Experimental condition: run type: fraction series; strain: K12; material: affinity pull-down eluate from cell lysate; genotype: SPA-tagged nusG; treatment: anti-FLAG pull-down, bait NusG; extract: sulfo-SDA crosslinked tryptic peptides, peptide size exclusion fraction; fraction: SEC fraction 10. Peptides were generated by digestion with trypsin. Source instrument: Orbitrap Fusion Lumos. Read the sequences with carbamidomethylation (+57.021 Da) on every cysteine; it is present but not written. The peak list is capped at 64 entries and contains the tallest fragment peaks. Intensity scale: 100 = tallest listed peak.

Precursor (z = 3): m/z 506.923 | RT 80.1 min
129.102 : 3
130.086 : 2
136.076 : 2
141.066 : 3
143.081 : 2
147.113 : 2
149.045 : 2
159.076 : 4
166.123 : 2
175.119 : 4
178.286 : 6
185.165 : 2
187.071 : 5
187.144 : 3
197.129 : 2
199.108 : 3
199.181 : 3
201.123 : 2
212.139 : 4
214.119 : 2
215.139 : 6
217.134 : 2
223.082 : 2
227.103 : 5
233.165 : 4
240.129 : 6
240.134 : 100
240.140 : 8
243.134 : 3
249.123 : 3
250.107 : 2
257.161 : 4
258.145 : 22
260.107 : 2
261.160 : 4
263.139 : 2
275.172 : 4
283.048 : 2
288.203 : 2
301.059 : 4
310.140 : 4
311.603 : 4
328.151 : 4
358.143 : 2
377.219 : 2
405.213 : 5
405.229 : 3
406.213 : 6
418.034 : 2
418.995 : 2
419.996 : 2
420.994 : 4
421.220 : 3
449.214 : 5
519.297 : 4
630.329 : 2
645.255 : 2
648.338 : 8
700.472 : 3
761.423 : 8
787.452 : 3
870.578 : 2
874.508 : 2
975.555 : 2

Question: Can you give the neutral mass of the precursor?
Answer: 1517.747 Da. Working: subtract the proton mass 1.00728 from the m/z, then multiply by 3.

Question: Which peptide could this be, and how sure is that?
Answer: GEMPETLLEIMQK (secure, 99%)

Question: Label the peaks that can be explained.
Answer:
- y1-H2O, 129.102
- y1-NH3, 130.086
- y1, 147.113
- a2, 159.076
- b2, 187.071
- y2-H2O, 257.161
- y2-NH3, 258.145
- y2, 275.172
- internal-PET-H2O, 310.140
- internal-PET, 328.151
- internal-EMP, 358.143
- y3, 406.213
- y4, 519.297
- y5-H2O, 630.329
- b6, 645.255
- y5, 648.338
- y6, 761.423
- y7, 874.508
- y8, 975.555

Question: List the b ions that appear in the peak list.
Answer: b2 and b6.

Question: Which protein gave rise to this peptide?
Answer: Universal stress protein D (uspD, P67090), residues 89 to 101.

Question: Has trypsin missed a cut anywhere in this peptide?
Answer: None were missed.